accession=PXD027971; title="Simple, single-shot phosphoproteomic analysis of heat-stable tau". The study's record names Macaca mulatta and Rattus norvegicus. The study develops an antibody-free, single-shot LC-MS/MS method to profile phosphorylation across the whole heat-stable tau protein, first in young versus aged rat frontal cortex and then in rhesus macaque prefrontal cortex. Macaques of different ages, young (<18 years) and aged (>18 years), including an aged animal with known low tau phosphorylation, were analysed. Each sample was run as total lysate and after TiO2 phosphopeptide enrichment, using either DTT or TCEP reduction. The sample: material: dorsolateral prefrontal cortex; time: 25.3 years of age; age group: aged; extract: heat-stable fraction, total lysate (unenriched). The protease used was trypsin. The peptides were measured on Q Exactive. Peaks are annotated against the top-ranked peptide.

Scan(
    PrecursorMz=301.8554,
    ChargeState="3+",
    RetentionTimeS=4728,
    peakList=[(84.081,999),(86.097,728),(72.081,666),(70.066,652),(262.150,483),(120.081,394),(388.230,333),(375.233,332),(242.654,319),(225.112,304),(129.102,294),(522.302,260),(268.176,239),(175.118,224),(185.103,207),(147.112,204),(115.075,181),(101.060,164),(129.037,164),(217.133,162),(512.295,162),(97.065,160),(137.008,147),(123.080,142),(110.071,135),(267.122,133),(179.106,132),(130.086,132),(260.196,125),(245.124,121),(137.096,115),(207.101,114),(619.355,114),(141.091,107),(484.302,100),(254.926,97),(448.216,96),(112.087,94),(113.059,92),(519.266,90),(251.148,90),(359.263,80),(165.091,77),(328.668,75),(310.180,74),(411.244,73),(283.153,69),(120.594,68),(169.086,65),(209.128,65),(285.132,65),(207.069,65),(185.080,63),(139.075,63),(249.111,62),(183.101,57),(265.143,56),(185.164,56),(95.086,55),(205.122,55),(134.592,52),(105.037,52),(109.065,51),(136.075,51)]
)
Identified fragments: 175.118 is y1 +R, 262.150 is y2 +S, 375.233 is y3 +L, 522.302 is y4 +F, 619.355 is y5 +P, 310.180 is y5²⁺, 388.230 is y6²⁺ +R, 245.124 is y2-NH3, 268.176 is b2-NH3, 134.592 is b2-NH3²⁺, 512.295 is b4-NH3, 70.066 is imm. P, 84.081 is imm. K-NH3, 86.097 is imm. L/I, 112.087 is imm. R-NH3, 120.081 is imm. F
Possible sequences:
1. KRPFLSR (prob. 99%)
Modified residues: none
Formula: C41H70N14O9
Calculated mass: 902.5450 Da
Error: -0.7 ppm
Intensity explained: 47%
Bond coverage: 6 of 6
Observed mass: 902.544 Da
Specificity: one end was not made by the enzyme